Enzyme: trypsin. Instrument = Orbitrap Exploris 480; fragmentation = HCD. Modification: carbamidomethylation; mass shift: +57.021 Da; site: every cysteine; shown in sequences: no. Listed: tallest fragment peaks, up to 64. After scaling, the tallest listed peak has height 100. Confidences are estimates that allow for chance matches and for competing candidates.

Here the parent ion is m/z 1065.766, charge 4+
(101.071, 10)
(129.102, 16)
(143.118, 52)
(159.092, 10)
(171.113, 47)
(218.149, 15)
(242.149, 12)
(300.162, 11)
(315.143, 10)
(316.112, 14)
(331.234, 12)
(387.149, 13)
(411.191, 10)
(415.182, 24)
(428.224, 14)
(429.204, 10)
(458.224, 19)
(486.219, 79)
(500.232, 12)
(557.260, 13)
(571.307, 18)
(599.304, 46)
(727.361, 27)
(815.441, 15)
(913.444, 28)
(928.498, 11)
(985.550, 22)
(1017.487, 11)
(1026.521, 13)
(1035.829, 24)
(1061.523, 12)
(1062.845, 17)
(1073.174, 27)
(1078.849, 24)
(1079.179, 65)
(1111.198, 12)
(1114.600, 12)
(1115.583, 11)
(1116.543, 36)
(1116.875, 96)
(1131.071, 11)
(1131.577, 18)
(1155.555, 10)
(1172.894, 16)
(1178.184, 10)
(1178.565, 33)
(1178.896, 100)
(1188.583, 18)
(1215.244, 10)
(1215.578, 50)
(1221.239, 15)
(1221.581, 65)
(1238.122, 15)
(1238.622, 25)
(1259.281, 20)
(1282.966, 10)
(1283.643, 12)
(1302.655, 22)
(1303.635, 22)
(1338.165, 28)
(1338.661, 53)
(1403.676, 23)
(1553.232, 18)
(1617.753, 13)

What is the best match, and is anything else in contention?
AVEDAIQWLEGNQMAEVDEFEDKQKELEGICNPIIAK [near certain, 99%]

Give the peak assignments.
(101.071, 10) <Q immonium>
(129.102, 16) <y1-H2O>
(143.118, 52) <a2>
(159.092, 10) <W immonium>
(171.113, 47) <b2>
(218.149, 15) <y2>
(242.149, 12) <IQ internal>
(300.162, 11) <n/a>
(315.143, 10) <QW internal>
(316.112, 14) <EDA internal>
(331.234, 12) <y3>
(387.149, 13) <n/a>
(411.191, 10) <n/a>
(415.182, 24) <b4>
(428.224, 14) <n/a>
(429.204, 10) <n/a>
(458.224, 19) <a5>
(486.219, 79) <b5>
(500.232, 12) <n/a>
(557.260, 13) <n/a>
(571.307, 18) <a6>
(599.304, 46) <b6>
(727.361, 27) <b7>
(815.441, 15) <y7>
(913.444, 28) <b8>
(928.498, 11) <y16++>
(985.550, 22) <y9>
(1017.487, 11) <n/a>
(1026.521, 13) <b9>
(1035.829, 24) <y27+++>
(1061.523, 12) <p-NH3++++>
(1062.845, 17) <n/a>
(1073.174, 27) <n/a>
(1078.849, 24) <y28+++>
(1079.179, 65) <y28+++ isotope>
(1111.198, 12) <n/a>
(1114.600, 12) <y10>
(1115.583, 11) <n/a>
(1116.543, 36) <y29+++>
(1116.875, 96) <y29+++ isotope>
(1131.071, 11) <y19++>
(1131.577, 18) <y19++ isotope>
(1155.555, 10) <b10>
(1172.894, 16) <n/a>
(1178.184, 10) <n/a>
(1178.565, 33) <y30+++>
(1178.896, 100) <y30+++ isotope>
(1188.583, 18) <y20++>
(1215.244, 10) <n/a>
(1215.578, 50) <n/a>
(1221.239, 15) <y31+++>
(1221.581, 65) <n/a>
(1238.122, 15) <y21++>
(1238.622, 25) <y21++ isotope>
(1259.281, 20) <n/a>
(1282.966, 10) <n/a>
(1283.643, 12) <n/a>
(1302.655, 22) <y22++>
(1303.635, 22) <n/a>
(1338.165, 28) <y23++>
(1338.661, 53) <y23++ isotope>
(1403.676, 23) <y24++>
(1553.232, 18) <y27++>
(1617.753, 13) <y28++>

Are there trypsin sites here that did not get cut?
missed=2; after K23 and K25.